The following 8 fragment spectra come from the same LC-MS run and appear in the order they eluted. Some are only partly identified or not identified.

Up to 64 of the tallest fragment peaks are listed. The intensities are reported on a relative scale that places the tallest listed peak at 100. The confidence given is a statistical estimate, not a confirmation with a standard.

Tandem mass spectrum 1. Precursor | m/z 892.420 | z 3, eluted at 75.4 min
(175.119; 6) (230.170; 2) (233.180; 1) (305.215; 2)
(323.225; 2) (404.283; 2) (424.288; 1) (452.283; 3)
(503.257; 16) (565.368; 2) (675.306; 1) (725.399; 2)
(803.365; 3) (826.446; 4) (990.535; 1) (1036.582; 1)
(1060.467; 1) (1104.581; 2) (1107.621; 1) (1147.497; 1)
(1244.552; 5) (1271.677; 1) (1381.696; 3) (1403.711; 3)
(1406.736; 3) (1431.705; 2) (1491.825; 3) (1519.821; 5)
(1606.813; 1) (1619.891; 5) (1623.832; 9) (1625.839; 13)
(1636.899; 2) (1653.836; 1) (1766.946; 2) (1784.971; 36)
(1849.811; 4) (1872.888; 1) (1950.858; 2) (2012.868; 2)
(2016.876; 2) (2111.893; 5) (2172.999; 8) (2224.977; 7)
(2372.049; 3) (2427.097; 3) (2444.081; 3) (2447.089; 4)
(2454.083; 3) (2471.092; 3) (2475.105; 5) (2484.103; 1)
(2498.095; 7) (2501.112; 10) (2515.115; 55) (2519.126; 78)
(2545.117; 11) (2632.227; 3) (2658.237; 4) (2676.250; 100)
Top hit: not identified
Observed mass: 2674.238 Da

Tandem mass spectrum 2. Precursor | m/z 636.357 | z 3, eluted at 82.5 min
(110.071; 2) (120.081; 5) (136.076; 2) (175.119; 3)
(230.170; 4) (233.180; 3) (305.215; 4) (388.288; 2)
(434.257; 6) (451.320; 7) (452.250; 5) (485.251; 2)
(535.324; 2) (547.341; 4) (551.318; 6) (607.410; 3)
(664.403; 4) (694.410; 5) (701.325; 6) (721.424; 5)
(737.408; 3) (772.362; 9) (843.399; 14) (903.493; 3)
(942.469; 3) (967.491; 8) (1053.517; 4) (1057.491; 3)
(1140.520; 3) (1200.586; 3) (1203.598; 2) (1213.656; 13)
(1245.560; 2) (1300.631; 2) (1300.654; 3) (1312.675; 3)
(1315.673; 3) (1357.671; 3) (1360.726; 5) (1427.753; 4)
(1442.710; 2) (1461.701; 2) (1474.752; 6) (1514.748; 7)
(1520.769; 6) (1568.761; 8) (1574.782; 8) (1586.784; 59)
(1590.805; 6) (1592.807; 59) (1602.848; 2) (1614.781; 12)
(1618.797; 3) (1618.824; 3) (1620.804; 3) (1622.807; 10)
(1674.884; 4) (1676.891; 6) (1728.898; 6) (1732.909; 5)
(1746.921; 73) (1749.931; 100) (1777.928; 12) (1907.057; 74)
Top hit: (tmtpro)-ELFPVQMEGVK(tmtpro), carrying a sodium ion in place of a proton (+21.982 Da) at an undetermined site
Certainty: tentative
Observed mass: 1906.049 Da
Matched peaks:
(110.071; 2)[?] (120.081; 5)[immonium F] (136.076; 2)[?] (175.119; 3)[?]
(230.170; 4)[?] (233.180; 3)[?] (305.215; 4)[tag ion] (388.288; 2)[?]
(434.257; 6)[b1] (451.320; 7)[y1] (452.250; 5)[?] (485.251; 2)[?]
(535.324; 2)[?] (547.341; 4)[b2] (551.318; 6)[?] (607.410; 3)[y3]
(664.403; 4)[?] (694.410; 5)[b3] (701.325; 6)[?] (721.424; 5)[?]
(737.408; 3)[y10²⁺] (772.362; 9)[?] (843.399; 14)[?] (903.493; 3)[?]
(942.469; 3)[?] (967.491; 8)[?] (1053.517; 4)[?] (1057.491; 3)[?]
(1140.520; 3)[?] (1200.586; 3)[?] (1203.598; 2)[?] (1213.656; 13)[y8]
(1245.560; 2)[?] (1300.631; 2)[?] (1300.654; 3)[b8] (1312.675; 3)[?]
(1315.673; 3)[?] (1357.671; 3)[b9] (1360.726; 5)[y9] (1427.753; 4)[?]
(1442.710; 2)[?] (1461.701; 2)[?] (1474.752; 6)[?] (1514.748; 7)[?]
(1520.769; 6)[?] (1568.761; 8)[?] (1574.782; 8)[?] (1586.784; 59)[?]
(1590.805; 6)[?] (1592.807; 59)[?] (1602.848; 2)[?] (1614.781; 12)[?]
(1618.797; 3)[?] (1618.824; 3)[?] (1620.804; 3)[?] (1622.807; 10)[?]
(1674.884; 4)[?] (1676.891; 6)[?] (1728.898; 6)[?] (1732.909; 5)[?]
(1746.921; 73)[?] (1749.931; 100)[?] (1777.928; 12)[?] (1907.057; 74)[precursor]

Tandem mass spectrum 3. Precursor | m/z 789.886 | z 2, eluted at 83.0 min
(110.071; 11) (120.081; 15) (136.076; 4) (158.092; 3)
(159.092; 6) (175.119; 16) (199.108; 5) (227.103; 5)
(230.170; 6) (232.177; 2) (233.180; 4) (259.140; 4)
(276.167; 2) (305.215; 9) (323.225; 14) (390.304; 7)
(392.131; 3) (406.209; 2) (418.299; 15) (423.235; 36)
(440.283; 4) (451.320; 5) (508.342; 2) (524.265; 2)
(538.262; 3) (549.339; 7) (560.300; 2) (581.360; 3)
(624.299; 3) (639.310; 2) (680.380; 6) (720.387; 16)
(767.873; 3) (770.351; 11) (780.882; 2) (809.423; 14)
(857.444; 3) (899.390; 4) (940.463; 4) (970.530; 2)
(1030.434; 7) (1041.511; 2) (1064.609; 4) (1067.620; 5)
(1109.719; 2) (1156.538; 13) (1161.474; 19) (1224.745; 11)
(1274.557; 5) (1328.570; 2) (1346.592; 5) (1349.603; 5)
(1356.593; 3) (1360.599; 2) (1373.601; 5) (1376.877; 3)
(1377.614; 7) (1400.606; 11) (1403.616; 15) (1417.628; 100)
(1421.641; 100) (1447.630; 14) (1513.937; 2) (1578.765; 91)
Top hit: (tmtpro)-IMMEMTDFTR
Certainty: confident
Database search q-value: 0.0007
Observed mass: 1577.757 Da
Matched peaks:
(110.071; 11)[?] (120.081; 15)[immonium F] (136.076; 4)[?] (158.092; 3)[y1-NH3]
(159.092; 6)[?] (175.119; 16)[y1] (199.108; 5)[?] (227.103; 5)[?]
(230.170; 6)[?] (232.177; 2)[?] (233.180; 4)[?] (259.140; 4)[y2-NH3]
(276.167; 2)[y2] (305.215; 9)[tag ion] (323.225; 14)[?] (390.304; 7)[a1]
(392.131; 3)[internal MME] (406.209; 2)[y3-NH3] (418.299; 15)[b1] (423.235; 36)[y3]
(440.283; 4)[?] (451.320; 5)[?] (508.342; 2)[?] (524.265; 2)[?]
(538.262; 3)[y4] (549.339; 7)[b2] (560.300; 2)[?] (581.360; 3)[?]
(624.299; 3)[?] (639.310; 2)[y5] (680.380; 6)[b3] (720.387; 16)[?]
(767.873; 3)[?] (770.351; 11)[y6] (780.882; 2)[precursor-H2O²⁺] (809.423; 14)[b4]
(857.444; 3)[?] (899.390; 4)[y7] (940.463; 4)[b5] (970.530; 2)[?]
(1030.434; 7)[y8] (1041.511; 2)[b6] (1064.609; 4)[?] (1067.620; 5)[?]
(1109.719; 2)[?] (1156.538; 13)[b7] (1161.474; 19)[y9] (1224.745; 11)[?]
(1274.557; 5)[?] (1328.570; 2)[?] (1346.592; 5)[?] (1349.603; 5)[?]
(1356.593; 3)[?] (1360.599; 2)[?] (1373.601; 5)[?] (1376.877; 3)[?]
(1377.614; 7)[?] (1400.606; 11)[?] (1403.616; 15)[?] (1417.628; 100)[?]
(1421.641; 100)[?] (1447.630; 14)[?] (1513.937; 2)[?] (1578.765; 91)[precursor]

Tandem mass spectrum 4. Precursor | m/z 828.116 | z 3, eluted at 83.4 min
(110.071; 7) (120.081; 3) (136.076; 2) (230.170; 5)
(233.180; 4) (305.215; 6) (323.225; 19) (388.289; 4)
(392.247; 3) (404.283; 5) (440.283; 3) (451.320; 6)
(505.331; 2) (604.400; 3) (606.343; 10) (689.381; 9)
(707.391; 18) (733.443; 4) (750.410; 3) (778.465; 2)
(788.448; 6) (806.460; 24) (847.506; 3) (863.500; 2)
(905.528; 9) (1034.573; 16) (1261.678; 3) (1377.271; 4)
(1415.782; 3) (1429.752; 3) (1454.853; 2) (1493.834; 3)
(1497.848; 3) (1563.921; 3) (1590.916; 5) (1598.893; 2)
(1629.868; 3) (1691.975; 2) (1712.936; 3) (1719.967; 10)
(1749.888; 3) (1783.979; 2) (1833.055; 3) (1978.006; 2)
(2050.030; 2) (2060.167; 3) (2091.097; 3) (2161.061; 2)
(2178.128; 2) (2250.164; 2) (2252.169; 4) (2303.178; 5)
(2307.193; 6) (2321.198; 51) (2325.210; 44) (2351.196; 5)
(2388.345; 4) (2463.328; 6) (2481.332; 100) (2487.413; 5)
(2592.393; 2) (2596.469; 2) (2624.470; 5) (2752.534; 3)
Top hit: unassigned
Observed mass: 2481.326 Da

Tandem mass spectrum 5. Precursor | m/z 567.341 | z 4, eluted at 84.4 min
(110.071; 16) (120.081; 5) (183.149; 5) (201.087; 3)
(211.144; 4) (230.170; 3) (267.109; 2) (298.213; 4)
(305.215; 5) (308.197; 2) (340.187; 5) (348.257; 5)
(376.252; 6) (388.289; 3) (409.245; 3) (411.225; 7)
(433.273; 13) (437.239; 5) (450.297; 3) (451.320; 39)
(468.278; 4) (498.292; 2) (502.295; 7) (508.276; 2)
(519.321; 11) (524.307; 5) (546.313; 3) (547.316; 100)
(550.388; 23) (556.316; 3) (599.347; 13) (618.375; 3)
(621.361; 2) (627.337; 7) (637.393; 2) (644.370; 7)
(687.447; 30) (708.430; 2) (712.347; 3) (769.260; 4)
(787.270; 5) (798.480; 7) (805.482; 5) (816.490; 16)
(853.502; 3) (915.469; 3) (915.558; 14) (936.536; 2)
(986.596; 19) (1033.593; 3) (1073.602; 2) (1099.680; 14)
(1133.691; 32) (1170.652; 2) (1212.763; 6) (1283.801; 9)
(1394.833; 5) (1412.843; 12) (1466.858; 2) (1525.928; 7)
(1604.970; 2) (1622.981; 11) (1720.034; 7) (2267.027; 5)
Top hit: (tmtpro)-AGNPPLEALLAVEHVK(tmtpro)
Certainty: confident
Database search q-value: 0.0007
Observed mass: 2265.335 Da
Matched peaks:
(110.071; 16)[immonium H] (120.081; 5)[?] (183.149; 5)[internal PL-CO] (201.087; 3)[internal EA]
(211.144; 4)[internal PL] (230.170; 3)[?] (267.109; 2)[internal EH] (298.213; 4)[internal ALL]
(305.215; 5)[tag ion] (308.197; 2)[internal PPL] (340.187; 5)[internal PLE] (348.257; 5)[a1]
(376.252; 6)[b1] (388.289; 3)[?] (409.245; 3)[?] (411.225; 7)[internal PLEA]
(433.273; 13)[b2] (437.239; 5)[internal PPLE] (450.297; 3)[?] (451.320; 39)[y1]
(468.278; 4)[?] (498.292; 2)[?] (502.295; 7)[?] (508.276; 2)[internal PPLEA]
(519.321; 11)[a3] (524.307; 5)[internal PLEAL] (546.313; 3)[?] (547.316; 100)[b3]
(550.388; 23)[y2] (556.316; 3)[?] (599.347; 13)[?] (618.375; 3)[?]
(621.361; 2)[internal PPLEAL] (627.337; 7)[b4-NH3] (637.393; 2)[internal PLEALL] (644.370; 7)[b4]
(687.447; 30)[y3] (708.430; 2)[?] (712.347; 3)[?] (769.260; 4)[?]
(787.270; 5)[?] (798.480; 7)[y4-H2O] (805.482; 5)[?] (816.490; 16)[y4]
(853.502; 3)[?] (915.469; 3)[?] (915.558; 14)[y5] (936.536; 2)[?]
(986.596; 19)[y6] (1033.593; 3)[?] (1073.602; 2)[?] (1099.680; 14)[y7]
(1133.691; 32)[?] (1170.652; 2)[?] (1212.763; 6)[y8] (1283.801; 9)[y9]
(1394.833; 5)[y10-H2O] (1412.843; 12)[y10] (1466.858; 2)[?] (1525.928; 7)[y11]
(1604.970; 2)[y12-H2O] (1622.981; 11)[y12] (1720.034; 7)[y13] (2267.027; 5)[?]

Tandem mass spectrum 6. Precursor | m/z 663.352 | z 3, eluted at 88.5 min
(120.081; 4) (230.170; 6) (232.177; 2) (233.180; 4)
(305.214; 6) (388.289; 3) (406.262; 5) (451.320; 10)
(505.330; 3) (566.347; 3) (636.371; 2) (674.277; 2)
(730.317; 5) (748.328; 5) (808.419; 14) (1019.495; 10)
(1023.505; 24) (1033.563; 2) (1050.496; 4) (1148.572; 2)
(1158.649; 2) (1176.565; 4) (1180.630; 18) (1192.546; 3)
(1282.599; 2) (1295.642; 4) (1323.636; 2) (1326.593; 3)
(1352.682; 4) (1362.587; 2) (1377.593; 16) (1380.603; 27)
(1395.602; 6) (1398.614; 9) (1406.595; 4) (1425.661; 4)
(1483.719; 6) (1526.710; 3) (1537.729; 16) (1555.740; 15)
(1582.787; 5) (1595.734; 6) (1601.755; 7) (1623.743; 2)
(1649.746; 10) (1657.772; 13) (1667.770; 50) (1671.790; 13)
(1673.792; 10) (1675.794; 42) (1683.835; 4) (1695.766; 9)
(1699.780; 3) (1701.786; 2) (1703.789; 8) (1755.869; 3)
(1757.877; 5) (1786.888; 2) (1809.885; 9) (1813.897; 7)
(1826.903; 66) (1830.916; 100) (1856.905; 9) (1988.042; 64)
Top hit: none found
Observed mass: 1987.034 Da

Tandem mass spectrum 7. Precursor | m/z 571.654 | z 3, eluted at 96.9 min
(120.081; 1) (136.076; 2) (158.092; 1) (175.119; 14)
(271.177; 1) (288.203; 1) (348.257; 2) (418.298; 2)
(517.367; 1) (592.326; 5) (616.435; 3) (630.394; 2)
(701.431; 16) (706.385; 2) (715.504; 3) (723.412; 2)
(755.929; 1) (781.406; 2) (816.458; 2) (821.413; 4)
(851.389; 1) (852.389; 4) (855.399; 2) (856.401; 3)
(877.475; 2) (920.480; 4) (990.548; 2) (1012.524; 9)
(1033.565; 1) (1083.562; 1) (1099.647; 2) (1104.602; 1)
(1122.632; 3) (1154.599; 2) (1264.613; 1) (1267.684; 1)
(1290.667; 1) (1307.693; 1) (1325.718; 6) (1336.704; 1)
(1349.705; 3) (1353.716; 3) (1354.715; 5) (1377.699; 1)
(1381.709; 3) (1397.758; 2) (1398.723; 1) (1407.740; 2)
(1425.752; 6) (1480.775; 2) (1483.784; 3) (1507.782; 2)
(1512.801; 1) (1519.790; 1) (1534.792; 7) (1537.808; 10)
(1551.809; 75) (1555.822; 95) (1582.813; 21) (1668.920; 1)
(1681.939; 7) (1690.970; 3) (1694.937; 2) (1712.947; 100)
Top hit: (tmtpro)-TGEAIVDAALSALR and a sodium ion in place of a proton (+21.982 Da), position not fixed by the fragments
Certainty: fairly confident
Source protein: Protein disulfide-isomerase A6 (Pdia6, Q63081)
Species: Rattus norvegicus
Observed mass: 1711.940 Da
Matched peaks:
(120.081; 1)[?] (136.076; 2)[?] (158.092; 1)[y1-NH3] (175.119; 14)[y1]
(271.177; 1)[y2-NH3] (288.203; 1)[y2] (348.257; 2)[?] (418.298; 2)[?]
(517.367; 1)[?] (592.326; 5)[b3] (616.435; 3)[?] (630.394; 2)[y6]
(701.431; 16)[y7] (706.385; 2)[?] (715.504; 3)[?] (723.412; 2)[?]
(755.929; 1)[?] (781.406; 2)[?] (816.458; 2)[?] (821.413; 4)[y8-NH3]
(851.389; 1)[?] (852.389; 4)[?] (855.399; 2)[?] (856.401; 3)[?]
(877.475; 2)[?] (920.480; 4)[y9-NH3] (990.548; 2)[?] (1012.524; 9)[b7]
(1033.565; 1)[y10-NH3] (1083.562; 1)[b8] (1099.647; 2)[?] (1104.602; 1)[y11-NH3]
(1122.632; 3)[?] (1154.599; 2)[b9] (1264.613; 1)[?] (1267.684; 1)[b10]
(1290.667; 1)[y13-NH3] (1307.693; 1)[y13] (1325.718; 6)[?] (1336.704; 1)[b11-H2O]
(1349.705; 3)[?] (1353.716; 3)[?] (1354.715; 5)[b11] (1377.699; 1)[?]
(1381.709; 3)[?] (1397.758; 2)[a12] (1398.723; 1)[?] (1407.740; 2)[b12-H2O]
(1425.752; 6)[b12] (1480.775; 2)[?] (1483.784; 3)[?] (1507.782; 2)[?]
(1512.801; 1)[?] (1519.790; 1)[?] (1534.792; 7)[?] (1537.808; 10)[?]
(1551.809; 75)[?] (1555.822; 95)[?] (1582.813; 21)[?] (1668.920; 1)[?]
(1681.939; 7)[?] (1690.970; 3)[?] (1694.937; 2)[?] (1712.947; 100)[precursor]

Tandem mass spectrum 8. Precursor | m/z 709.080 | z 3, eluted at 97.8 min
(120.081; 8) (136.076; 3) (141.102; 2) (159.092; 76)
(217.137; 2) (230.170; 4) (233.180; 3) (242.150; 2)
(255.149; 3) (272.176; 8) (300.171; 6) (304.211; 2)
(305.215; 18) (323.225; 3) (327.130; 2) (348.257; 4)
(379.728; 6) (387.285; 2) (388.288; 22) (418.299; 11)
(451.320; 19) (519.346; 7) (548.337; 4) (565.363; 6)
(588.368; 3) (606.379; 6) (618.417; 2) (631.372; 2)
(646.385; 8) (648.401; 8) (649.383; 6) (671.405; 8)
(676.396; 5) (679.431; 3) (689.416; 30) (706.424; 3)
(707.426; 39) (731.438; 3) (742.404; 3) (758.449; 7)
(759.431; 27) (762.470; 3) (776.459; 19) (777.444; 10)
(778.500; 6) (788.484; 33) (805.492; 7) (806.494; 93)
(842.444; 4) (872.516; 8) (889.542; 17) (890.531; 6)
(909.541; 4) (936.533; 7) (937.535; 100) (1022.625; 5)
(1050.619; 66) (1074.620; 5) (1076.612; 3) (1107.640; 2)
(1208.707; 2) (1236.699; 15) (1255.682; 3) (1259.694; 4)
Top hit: (tmtpro)-LTSTVMLWLQT(-h2o)NK(tmtpro)
Certainty: fairly confident
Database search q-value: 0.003
Source protein: F-actin-capping protein subunit beta (Capzb, Q5XI32)
Species: Rattus norvegicus
Observed mass: 2124.218 Da
Matched peaks:
(120.081; 8)[?] (136.076; 3)[?] (141.102; 2)[?] (159.092; 76)[immonium W]
(217.137; 2)[?] (230.170; 4)[?] (233.180; 3)[?] (242.150; 2)[internal LQ]
(255.149; 3)[?] (272.176; 8)[internal LW-CO] (300.171; 6)[internal LW] (304.211; 2)[?]
(305.215; 18)[tag ion] (323.225; 3)[?] (327.130; 2)[?] (348.257; 4)[?]
(379.728; 6)[y4-H2O²⁺] (387.285; 2)[?] (388.288; 22)[?] (418.299; 11)[b1]
(451.320; 19)[y1] (519.346; 7)[b2] (548.337; 4)[y2-NH3] (565.363; 6)[y2]
(588.368; 3)[b3-H2O] (606.379; 6)[b3] (618.417; 2)[?] (631.372; 2)[y3-NH3]
(646.385; 8)[?] (648.401; 8)[y3] (649.383; 6)[?] (671.405; 8)[?]
(676.396; 5)[?] (679.431; 3)[a4] (689.416; 30)[b4-H2O] (706.424; 3)[?]
(707.426; 39)[b4] (731.438; 3)[?] (742.404; 3)[?] (758.449; 7)[y4-H2O]
(759.431; 27)[y4-NH3] (762.470; 3)[?] (776.459; 19)[y4] (777.444; 10)[?]
(778.500; 6)[a5] (788.484; 33)[b5-H2O] (805.492; 7)[?] (806.494; 93)[b5]
(842.444; 4)[?] (872.516; 8)[y5-NH3] (889.542; 17)[y5] (890.531; 6)[?]
(909.541; 4)[a6] (936.533; 7)[?] (937.535; 100)[b6] (1022.625; 5)[a7]
(1050.619; 66)[b7] (1074.620; 5)[?] (1076.612; 3)[?] (1107.640; 2)[?]
(1208.707; 2)[a8] (1236.699; 15)[b8] (1255.682; 3)[?] (1259.694; 4)[?]

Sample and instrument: Taxonomy: Rattus norvegicus. Sample conditions: material: hippocampus; time: aged (70 weeks old at start); tmt mix: ethanol gavage and water gavage rats; fraction: 7. The peptides result from digestion with trypsin. The instrument used was Q Exactive HF.